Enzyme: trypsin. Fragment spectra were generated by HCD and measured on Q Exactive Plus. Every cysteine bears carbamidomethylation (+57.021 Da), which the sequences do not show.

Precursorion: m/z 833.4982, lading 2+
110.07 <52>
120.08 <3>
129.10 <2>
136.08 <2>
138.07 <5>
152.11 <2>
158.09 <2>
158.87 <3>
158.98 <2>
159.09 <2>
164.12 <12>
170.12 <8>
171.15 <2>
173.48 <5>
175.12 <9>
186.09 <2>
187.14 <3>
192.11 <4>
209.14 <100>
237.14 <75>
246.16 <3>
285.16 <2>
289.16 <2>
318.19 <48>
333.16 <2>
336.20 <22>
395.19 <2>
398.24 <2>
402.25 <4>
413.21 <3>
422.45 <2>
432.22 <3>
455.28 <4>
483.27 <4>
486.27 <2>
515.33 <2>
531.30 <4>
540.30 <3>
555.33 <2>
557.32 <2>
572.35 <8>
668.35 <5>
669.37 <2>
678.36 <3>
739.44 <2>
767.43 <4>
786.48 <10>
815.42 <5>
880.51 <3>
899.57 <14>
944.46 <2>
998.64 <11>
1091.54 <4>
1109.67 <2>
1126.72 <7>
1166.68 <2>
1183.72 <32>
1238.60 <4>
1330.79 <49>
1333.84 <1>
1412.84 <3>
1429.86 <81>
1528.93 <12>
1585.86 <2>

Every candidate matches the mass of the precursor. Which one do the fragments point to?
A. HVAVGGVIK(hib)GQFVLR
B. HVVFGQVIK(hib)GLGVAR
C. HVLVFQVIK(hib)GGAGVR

HVVFGQVIK(hib)GLGVAR, listed as B. A count of matched b and y ions gives 4 for A, 19 for B and 5 for C.

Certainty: 90%
Fragment annotation: 110.07 H immonium, 120.08 F immonium, 158.09 y1-NH3, 175.12 y1, 186.09 internal GQ, 209.14 a2, 237.14 b2, 246.16 y2, 285.16 internal GQV, 318.19 b3-H2O, 333.16 internal FGQ, 336.20 b3, 398.24 internal GQVI, 402.25 y4, 432.22 internal VFGQ, 455.28 a4, 483.27 b4, 515.33 y5, 540.30 b5, 555.33 y6-NH3, 572.35 y6, 668.35 b6, 767.43 b7, 786.48 y7, 880.51 b8, 899.57 y8, 998.64 y9, 1109.67 y10-NH3, 1183.72 y11, 1330.79 y12, 1412.84 y13-NH3, 1429.86 y13, 1528.93 y14